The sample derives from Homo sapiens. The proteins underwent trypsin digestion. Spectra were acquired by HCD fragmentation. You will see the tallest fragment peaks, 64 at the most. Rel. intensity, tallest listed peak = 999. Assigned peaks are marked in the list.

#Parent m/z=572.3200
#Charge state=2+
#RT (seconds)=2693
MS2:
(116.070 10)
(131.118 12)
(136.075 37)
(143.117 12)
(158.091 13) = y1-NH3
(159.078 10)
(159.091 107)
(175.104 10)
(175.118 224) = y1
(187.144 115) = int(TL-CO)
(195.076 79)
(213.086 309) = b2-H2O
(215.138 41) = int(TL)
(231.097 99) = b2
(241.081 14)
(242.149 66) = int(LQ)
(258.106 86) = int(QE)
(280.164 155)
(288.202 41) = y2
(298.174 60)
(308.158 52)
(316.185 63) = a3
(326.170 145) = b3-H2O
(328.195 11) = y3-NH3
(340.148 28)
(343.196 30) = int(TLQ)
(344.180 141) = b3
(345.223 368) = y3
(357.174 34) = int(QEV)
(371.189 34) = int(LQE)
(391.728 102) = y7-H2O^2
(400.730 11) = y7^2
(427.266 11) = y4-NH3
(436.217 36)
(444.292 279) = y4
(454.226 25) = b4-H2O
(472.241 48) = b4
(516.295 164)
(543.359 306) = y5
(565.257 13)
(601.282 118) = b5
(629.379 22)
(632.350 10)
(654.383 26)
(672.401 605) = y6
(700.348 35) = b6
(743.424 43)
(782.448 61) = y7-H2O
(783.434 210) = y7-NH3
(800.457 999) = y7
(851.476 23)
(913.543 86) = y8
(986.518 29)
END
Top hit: (ac)-STLQEVVGIR
Conf.: 99%
Modified residues: acetylation on the N-terminus; Elemental formula: C49H86N14O17; Calculated monoisotopic mass: 1142.6295 Da; Mass error: -3.6 ppm; Matched intensity: 83%; Cleavages seen: 8 of 9; Precursor neutral mass: 1142.625 Da